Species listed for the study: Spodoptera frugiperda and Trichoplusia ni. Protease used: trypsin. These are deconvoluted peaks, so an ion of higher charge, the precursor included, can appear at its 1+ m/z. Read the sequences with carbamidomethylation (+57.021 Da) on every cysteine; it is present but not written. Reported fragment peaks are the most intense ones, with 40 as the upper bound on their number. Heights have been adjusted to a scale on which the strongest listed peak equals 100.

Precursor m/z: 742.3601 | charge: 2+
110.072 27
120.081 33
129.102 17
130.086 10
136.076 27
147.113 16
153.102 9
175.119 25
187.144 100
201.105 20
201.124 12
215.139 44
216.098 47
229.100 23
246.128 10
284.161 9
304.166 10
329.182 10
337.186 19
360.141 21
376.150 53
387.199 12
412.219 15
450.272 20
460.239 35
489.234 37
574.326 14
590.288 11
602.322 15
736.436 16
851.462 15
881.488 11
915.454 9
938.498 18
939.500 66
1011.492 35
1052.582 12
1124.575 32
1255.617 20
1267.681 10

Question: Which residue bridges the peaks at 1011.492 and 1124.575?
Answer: The spacing of 113.083 matches leucine or isoleucine (L/I), whose residue mass is 113.084.

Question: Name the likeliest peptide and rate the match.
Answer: MPMLCDFVLTTR
ID confidence: 99%
Other possibilities: none close

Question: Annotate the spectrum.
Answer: 1011.49 -> y8 | 120.08 -> Imm-F | 1124.58 -> y9 | 175.12 -> y1 | 229.10 -> b2 | 360.14 -> b3 | 201.11 -> a2 | 1255.62 -> y10 | 736.44 -> y6 | 851.46 -> y7

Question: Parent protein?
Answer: E3 ubiquitin-protein ligase RNF10 (LOC118266756, A0A9R0D0X4, Spodoptera frugiperda), residues 711 to 722 (not unique: other genes encoding it, 1).

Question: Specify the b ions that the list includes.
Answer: b2 and b3.